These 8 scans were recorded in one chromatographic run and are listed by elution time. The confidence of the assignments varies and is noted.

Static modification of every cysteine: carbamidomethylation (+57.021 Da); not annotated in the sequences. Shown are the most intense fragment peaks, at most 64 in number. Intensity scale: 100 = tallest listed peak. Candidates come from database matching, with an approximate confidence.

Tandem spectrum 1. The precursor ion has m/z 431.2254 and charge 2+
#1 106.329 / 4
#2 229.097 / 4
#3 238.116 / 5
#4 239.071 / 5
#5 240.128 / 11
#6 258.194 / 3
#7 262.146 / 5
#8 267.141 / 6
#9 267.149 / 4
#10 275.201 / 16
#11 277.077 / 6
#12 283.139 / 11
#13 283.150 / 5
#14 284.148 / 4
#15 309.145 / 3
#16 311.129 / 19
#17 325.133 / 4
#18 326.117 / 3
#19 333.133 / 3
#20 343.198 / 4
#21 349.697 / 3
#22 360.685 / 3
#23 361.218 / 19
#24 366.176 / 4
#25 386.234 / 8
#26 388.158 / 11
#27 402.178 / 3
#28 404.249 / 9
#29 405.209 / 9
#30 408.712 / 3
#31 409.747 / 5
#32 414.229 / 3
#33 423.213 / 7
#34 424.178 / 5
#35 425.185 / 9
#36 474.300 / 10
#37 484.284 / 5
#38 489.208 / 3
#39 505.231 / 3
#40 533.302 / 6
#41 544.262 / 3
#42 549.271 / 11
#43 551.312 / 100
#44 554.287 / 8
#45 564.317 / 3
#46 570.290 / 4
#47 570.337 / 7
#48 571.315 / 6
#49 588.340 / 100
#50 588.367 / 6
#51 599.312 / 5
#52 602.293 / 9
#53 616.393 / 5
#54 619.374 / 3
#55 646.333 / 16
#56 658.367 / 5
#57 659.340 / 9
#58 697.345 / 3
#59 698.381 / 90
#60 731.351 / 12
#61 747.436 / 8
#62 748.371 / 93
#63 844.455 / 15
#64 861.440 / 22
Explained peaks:
262.15 → y2
361.22 → y3
366.18 → y6-NH3^2+
388.16 → b3
414.23 → internal-NIVS
474.30 → y4
570.34 → y5-H2O
571.32 → y5-NH3
588.34 → y5
731.35 → y6-NH3
748.37 → y6
Sequence: ICNIVSR, likely, 80%

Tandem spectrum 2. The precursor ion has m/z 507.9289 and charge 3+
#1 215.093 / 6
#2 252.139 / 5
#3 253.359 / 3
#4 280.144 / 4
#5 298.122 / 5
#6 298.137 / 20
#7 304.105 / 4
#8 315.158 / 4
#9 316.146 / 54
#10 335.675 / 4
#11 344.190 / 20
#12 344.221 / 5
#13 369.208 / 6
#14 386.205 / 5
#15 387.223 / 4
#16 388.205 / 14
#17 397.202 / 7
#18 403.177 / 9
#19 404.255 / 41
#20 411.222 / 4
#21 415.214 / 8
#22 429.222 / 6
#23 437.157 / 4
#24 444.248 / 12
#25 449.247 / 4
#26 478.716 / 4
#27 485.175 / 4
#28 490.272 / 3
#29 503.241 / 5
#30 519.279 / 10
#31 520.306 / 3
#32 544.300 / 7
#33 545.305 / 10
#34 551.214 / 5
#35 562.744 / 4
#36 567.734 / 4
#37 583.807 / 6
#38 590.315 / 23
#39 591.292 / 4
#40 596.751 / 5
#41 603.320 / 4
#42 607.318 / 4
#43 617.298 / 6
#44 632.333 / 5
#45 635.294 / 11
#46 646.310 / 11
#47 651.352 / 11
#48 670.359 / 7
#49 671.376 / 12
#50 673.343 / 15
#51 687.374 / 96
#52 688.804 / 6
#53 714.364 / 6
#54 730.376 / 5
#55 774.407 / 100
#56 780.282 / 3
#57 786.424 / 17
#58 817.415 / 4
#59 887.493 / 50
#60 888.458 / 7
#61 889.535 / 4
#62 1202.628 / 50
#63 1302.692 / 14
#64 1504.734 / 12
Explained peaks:
298.14 → internal-VDT-H2O
316.15 → internal-VDT
335.68 → y6-NH3^2+
344.19 → y6^2+
369.21 → internal-ISPA
404.26 → y3
415.21 → internal-VDTV
444.25 → y8^2+
519.28 → y4
544.30 → y10^2+
590.32 → y5
617.30 → b6-H2O
635.29 → b6
651.35 → y12^2+
670.36 → y6-NH3
687.37 → y6
730.38 → b7-H2O
774.41 → y7
817.42 → b8-H2O
887.49 → y8
1202.63 → y11
Sequence: GYVDTVISPADTRK, near certain, 99%
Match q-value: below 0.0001

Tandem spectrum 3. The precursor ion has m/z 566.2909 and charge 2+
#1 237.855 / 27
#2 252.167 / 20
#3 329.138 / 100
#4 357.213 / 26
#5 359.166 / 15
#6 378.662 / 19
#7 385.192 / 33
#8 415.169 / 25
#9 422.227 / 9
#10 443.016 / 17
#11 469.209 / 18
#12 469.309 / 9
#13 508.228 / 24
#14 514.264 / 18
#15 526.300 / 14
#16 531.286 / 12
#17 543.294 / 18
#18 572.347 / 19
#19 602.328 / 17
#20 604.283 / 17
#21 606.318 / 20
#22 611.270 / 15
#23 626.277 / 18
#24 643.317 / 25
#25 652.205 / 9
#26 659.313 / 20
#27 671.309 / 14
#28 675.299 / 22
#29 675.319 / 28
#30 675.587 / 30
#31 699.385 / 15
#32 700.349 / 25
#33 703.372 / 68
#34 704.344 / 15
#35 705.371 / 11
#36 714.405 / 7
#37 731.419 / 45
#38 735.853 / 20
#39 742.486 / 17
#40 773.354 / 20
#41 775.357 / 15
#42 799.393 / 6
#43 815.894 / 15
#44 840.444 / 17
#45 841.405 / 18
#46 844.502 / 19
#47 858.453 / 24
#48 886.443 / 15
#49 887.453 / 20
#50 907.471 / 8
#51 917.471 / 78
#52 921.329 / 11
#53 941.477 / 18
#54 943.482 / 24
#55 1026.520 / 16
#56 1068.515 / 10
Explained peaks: -
Sequence: unidentified

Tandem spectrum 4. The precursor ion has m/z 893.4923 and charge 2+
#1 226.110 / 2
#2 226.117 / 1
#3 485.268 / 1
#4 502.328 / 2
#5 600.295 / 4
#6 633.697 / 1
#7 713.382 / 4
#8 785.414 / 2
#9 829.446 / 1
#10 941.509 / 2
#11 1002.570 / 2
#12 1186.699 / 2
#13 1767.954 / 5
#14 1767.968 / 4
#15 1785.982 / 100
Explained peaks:
485.27 → b4
502.33 → y4
600.30 → b5
713.38 → b6
829.45 → y15^2+
1002.57 → y9
1186.70 → y11
1785.98 → p
Sequence: KENLDIAGVMNVLNKK, very likely, 90%
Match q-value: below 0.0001

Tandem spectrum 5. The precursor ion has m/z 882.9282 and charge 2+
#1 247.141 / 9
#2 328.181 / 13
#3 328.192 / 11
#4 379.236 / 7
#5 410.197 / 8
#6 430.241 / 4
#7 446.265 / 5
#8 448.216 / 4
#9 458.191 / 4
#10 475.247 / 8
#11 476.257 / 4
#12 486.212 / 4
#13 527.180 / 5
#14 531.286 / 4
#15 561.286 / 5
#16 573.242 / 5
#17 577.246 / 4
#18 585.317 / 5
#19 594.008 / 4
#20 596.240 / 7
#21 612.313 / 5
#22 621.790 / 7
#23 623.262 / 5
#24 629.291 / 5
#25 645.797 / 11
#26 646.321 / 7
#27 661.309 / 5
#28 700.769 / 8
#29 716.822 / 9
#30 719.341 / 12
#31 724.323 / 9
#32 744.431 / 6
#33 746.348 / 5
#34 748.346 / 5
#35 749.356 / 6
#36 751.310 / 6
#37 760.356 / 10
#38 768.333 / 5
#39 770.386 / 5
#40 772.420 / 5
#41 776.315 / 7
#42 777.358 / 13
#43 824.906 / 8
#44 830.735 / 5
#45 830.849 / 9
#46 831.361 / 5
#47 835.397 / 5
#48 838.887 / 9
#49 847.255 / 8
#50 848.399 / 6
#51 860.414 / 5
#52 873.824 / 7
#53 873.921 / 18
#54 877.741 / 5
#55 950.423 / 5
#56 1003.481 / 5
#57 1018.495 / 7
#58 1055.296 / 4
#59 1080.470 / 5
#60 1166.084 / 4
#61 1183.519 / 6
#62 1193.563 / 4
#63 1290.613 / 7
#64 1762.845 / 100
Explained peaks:
328.19 → b3
475.25 → b4
645.80 → y12^2+
719.34 → y13^2+
744.43 → a7
748.35 → y7
768.33 → y14-NH3^2+
772.42 → b7
873.92 → p-H2O^2+
1080.47 → y10
1193.56 → y11
1290.61 → y12
Sequence: VIDFPISNMSNSGIDR, very likely, 90%
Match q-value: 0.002

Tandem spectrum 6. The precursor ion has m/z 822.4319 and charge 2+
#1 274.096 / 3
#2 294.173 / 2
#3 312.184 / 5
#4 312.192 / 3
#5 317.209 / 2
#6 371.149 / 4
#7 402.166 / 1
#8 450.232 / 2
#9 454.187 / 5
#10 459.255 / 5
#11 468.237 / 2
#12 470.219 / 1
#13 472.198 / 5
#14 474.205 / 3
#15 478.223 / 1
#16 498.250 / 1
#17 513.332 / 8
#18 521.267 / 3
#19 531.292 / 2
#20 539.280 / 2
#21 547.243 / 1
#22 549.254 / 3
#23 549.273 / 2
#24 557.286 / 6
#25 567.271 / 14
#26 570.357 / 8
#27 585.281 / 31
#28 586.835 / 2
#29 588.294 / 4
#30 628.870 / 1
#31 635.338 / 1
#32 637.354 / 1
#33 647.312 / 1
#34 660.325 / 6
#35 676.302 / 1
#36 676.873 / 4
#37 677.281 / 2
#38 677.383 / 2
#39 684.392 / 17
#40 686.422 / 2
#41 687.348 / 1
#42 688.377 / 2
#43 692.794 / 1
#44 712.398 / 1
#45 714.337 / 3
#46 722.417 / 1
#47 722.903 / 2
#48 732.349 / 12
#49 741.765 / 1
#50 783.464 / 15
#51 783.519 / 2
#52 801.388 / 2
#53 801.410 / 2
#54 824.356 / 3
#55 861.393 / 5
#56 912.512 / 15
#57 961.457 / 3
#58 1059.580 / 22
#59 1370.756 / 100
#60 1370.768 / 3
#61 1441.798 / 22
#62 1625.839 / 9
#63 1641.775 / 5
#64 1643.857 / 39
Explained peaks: -
Sequence: no confident match

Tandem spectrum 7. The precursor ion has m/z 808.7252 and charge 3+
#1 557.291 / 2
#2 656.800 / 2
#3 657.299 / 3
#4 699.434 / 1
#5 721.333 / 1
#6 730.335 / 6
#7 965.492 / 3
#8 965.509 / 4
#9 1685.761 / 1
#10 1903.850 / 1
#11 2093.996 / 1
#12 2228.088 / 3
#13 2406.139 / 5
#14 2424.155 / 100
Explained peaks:
656.80 → b11^2+
657.30 → b11^2+ 13C
721.33 → b12-H2O^2+
730.34 → b12^2+
965.51 → y8
1685.76 → b14
1903.85 → b16
2424.16 → p
Sequence: TPMHISEMEQKFPEAFVQFK, toss-up, 60%

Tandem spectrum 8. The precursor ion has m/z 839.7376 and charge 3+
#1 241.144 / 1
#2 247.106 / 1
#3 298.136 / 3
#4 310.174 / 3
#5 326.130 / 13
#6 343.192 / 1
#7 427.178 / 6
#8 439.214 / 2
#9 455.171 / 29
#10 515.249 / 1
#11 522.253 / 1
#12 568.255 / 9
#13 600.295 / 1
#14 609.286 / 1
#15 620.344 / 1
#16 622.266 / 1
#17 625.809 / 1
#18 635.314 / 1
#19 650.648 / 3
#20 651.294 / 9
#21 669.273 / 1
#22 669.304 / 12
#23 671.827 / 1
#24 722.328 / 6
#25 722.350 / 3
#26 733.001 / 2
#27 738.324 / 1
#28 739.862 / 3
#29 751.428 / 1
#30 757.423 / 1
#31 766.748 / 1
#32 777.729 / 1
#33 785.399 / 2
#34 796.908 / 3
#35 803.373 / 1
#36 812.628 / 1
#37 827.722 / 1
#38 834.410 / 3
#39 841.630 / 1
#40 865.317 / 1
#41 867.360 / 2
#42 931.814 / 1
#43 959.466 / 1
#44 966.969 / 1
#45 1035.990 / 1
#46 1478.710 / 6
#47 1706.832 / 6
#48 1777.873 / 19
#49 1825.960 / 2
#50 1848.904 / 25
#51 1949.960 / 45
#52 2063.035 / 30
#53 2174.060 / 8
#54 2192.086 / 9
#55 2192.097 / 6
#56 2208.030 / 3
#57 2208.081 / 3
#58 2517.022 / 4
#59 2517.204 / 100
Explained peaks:
298.14 → a3
310.17 → y2
326.13 → b3
427.18 → a4
439.21 → y3
455.17 → b4
568.26 → b5
620.34 → y5-H2O
651.29 → b6-H2O
669.30 → b6
722.33 → b7-H2O
739.86 → y12^2+
785.40 → y6
966.97 → y17-NH3^2+
1478.71 → y12
1706.83 → y14
1777.87 → y15
1848.90 → y16
1949.96 → y17
2063.04 → y18
2174.06 → y19-H2O
2192.09 → y19
2208.03 → b20
2517.20 → p
Sequence: [-17.0265]-QDVELTAADLHELADQFKAEYK, very likely, 90%
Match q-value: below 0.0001

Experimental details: The sample was digested using trypsin.